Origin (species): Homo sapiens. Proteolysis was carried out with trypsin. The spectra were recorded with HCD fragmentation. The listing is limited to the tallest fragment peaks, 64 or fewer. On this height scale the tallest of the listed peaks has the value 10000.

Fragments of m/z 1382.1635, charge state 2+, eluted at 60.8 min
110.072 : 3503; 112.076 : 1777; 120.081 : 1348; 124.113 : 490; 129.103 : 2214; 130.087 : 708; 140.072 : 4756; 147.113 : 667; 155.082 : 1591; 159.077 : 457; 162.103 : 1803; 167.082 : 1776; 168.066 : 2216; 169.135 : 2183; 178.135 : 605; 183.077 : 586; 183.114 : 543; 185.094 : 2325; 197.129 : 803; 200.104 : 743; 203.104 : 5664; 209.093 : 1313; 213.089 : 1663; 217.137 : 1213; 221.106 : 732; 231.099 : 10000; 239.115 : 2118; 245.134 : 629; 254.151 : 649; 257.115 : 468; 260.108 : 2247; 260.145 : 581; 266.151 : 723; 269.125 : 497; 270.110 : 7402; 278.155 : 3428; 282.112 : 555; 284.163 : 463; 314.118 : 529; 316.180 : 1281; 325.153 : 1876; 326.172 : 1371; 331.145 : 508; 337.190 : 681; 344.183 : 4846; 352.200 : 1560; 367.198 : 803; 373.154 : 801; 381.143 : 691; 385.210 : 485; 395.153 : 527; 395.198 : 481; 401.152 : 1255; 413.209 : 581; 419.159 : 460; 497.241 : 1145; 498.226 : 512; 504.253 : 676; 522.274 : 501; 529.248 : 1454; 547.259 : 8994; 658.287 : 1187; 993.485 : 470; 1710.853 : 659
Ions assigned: y1 +K = 147.11; y2 +M = 278.16; y5 +PGD = 547.26; y9 = 993.49; b2 +TE = 231.10; b3 +L = 344.18; y1-H2O = 129.10; y1-NH3 = 130.09; y2-H2O = 260.15; y5-H2O = 529.25; y6-H2O = 658.29; y16-CH4SO = 1710.85; b2-H2O = 213.09; b3-H2O = 326.17; a2 = 203.10; int. PG = 155.08; int. AS = 159.08; int. PS-H2O = 167.08; int. PS = 185.09; int. QA = 200.10; int. LM-CO = 217.14; int. TH-H2O = 221.11; int. TH = 239.12; int. LM = 245.13; int. MQ = 260.11; int. PSV-H2O = 266.15; int. PGD = 270.11; int. PSV = 284.16; int. MQA = 331.15; int. THL = 352.20; int. PSVT = 385.21; int. PGDM = 401.15; int. SLDP = 413.21; int. PSVTH = 522.27; Imm-H = 110.07; Imm-F = 120.08
Suggested sequence: TELMQASLDPSVTHLM(ox)GLFEPGDMK (85%)
PTMs: oxidation on M16
Elemental formula: C119H191N29O40S3
Calculated mass: 2762.2965 Da
Error: +5.8 ppm
Intensity explained: 72%
Bond coverage: 6 of 24
Protein match: Alkaline phosphatase, placental type (ALPP, P05187)
Precursor neutral mass: 2762.312 Da
Order not fixed by the main ion series: T1-E2, M4-M16, G17-E20, P21-D23